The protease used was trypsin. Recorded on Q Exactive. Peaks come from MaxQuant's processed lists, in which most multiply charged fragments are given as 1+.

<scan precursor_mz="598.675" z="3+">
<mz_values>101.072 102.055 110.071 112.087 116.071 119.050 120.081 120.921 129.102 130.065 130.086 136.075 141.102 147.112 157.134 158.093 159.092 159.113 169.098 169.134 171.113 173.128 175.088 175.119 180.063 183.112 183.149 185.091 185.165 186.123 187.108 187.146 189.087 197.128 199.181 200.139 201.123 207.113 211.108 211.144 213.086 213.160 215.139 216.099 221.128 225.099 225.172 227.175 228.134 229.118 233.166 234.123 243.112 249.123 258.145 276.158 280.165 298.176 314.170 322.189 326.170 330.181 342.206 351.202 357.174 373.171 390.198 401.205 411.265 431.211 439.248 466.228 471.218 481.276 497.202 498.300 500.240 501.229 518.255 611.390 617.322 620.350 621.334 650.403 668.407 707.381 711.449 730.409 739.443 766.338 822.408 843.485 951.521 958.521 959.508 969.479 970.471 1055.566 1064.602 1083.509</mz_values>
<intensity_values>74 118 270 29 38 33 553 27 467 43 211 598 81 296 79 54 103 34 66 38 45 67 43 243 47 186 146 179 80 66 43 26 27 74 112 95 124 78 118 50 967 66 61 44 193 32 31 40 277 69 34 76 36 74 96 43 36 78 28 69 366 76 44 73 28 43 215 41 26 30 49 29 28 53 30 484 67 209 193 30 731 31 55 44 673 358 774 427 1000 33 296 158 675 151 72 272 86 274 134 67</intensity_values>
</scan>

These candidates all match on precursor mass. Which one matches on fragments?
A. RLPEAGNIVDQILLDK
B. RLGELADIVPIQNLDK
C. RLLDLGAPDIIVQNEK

Answer: C
Looking at matched b and y ions, we get 1 for A, 4 for B and 15 for C.

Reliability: very strong
Annotation: 147.112 -> y1 | 276.158 -> y2 | 390.198 -> y3 | 518.255 -> y4 | 617.322 -> y5 | 730.409 -> y6 | 843.485 -> y7 | 958.521 -> y8 | 1055.566 -> y9 | 498.300 -> b4 | 611.390 -> b5 | 668.407 -> b6 | 739.443 -> b7 | 951.521 -> b9 | 1064.602 -> b10 | 129.102 -> y1-18 | 130.086 -> y1-17 | 258.145 -> y2-18 | 373.171 -> y3-17 | 500.240 -> y4-18 | 501.229 -> y4-17 | 481.276 -> b4-17 | 650.403 -> b6-18 | 711.449 -> a7 | 326.170 -> int. PDI | 357.174 -> int. DLGA | 471.218 -> int. VQNE | 101.072 -> imm(Q) | 102.055 -> imm(E) | 112.087 -> imm(R-17)